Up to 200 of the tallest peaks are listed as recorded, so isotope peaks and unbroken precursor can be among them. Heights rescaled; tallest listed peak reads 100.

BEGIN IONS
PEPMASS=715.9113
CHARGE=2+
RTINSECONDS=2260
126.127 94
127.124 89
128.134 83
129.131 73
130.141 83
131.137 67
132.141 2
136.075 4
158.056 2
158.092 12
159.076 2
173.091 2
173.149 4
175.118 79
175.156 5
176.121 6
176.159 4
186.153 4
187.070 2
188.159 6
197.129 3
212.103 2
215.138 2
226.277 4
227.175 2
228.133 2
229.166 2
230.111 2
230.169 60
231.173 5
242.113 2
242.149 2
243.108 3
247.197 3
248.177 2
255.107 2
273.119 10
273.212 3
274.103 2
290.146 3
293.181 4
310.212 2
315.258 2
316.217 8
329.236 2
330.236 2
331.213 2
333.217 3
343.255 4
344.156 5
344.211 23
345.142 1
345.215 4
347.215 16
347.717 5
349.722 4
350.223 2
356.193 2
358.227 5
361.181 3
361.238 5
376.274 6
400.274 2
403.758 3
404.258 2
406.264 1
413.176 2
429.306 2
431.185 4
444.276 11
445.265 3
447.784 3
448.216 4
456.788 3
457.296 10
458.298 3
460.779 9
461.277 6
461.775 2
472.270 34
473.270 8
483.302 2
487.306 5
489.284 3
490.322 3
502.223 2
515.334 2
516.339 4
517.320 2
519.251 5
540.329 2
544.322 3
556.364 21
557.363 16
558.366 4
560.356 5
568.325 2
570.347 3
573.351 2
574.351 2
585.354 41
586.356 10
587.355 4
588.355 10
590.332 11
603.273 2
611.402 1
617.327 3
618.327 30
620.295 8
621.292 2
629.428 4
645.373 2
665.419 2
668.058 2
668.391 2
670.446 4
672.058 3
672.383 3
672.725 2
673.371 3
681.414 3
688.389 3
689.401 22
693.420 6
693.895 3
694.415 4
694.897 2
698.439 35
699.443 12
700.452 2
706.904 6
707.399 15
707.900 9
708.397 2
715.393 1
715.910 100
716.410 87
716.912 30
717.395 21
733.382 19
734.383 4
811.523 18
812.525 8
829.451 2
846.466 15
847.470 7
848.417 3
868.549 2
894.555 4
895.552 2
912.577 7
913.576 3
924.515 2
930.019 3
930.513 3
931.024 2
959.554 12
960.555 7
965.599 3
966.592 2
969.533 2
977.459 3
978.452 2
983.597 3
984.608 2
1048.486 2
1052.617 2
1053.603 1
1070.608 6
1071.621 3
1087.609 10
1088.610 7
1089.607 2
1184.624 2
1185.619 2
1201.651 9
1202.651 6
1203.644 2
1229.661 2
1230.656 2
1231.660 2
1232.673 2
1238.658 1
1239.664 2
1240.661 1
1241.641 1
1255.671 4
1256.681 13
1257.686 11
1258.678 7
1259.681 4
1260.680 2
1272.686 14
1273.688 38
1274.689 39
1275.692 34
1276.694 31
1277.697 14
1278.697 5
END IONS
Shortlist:
1. (+229.16)-NQLILTASADR - 0.99
Mods: a TMT 6/10/11-plex tag on the N-terminus
Chemical formula: C58[13C]4H108N17[15N]O20
Calculated monoisotopic mass: 1429.8092 Da
Share of listed intensity explained: 66%
Bonds covered: 10 of 10
Protein: WD repeat-containing protein 41 (WDR41, Q9HAD4)
Position in protein: 103-113
Species: Homo sapiens
Order not shown by the fragments: none
Peaks accounted for: tag reporter (126.127) | tag reporter (127.124) | tag reporter (128.134) | tag reporter (129.131) | tag reporter (130.141) | tag reporter (131.137) | tag reporter 13C (132.141) | y1-NH3 (158.092) | internal-AS (159.076) | internal-TA (173.091) | y1 (175.118) | y1 13C (176.121) | internal-AD (187.070) | internal-LT-H2O (197.129) | internal-ASA-H2O (212.103) | internal-LT (215.138) | internal-LI (227.175) | internal-ASA (230.111) | intact tag (230.169) | intact tag 13C (231.173) | internal-QL (242.149) | y2-NH3 (273.119) | internal-SAD (274.103) | y2 (290.146) | a1 (316.217) | y3-NH3 (344.156) | b1 (344.211) | internal-ASAD (345.142) | b1 13C (345.215) | y3 (361.181) | y4-NH3 (431.185) | a2 (444.276) | y4 (448.216) | b2 (472.270) | b2 13C (473.270) | y5-NH3 (502.223) | y5 (519.251) | b3-NH3 (568.325) | b3 (585.354) | b3 13C (586.356) | b3 13C2 (587.355) | y6-NH3 (603.273) | y6 (620.295) | a4 (670.446) | b4-NH3 (681.414) | b4 (698.439) | b4 13C (699.443) | b4 13C2 (700.452) | parent-H2O++ (706.904) | parent-NH3++ (707.399) | parent-NH3++ 13C (707.900) | parent-NH3++ 13C2 (708.397) | parent++ (715.910) | parent++ 13C (716.410) | parent++ 13C2 (716.912) | y7 (733.382) | y7 13C (734.383) | b5 (811.523) | b5 13C (812.525) | y8 (846.466) | y8 13C (847.470) | b6-H2O (894.555) | b6-H2O 13C (895.552) | b6 (912.577) | b6 13C (913.576) | y9 (959.554) | y9 13C (960.555) | b7-H2O (965.599) | b7 (983.597) | b7 13C (984.608) | b8-H2O (1052.617) | b8-NH3 (1053.603) | y10 (1087.609) | y10 13C (1088.610) | y10 13C2 (1089.607) | b10-NH3 (1239.664) | b10-NH3 13C (1240.661)

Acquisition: The analysed material came from Homo sapiens. Cell pellets lysed in SDT buffer, FASP trypsin digestion, TMT 6-plex labelling, high-pH reverse-phase fractionation, nanoLC C18 separation, Orbitrap data-dependent top10 HCD acquisition in positive mode. Conditions of this sample: strain: SaOS-2; material: osteosarcoma cells; tmt mix: MST4 overexpression and empty vector control, three replicates each. Enzymatic digestion was performed using trypsin. Setup: Orbitrap Fusion, HCD.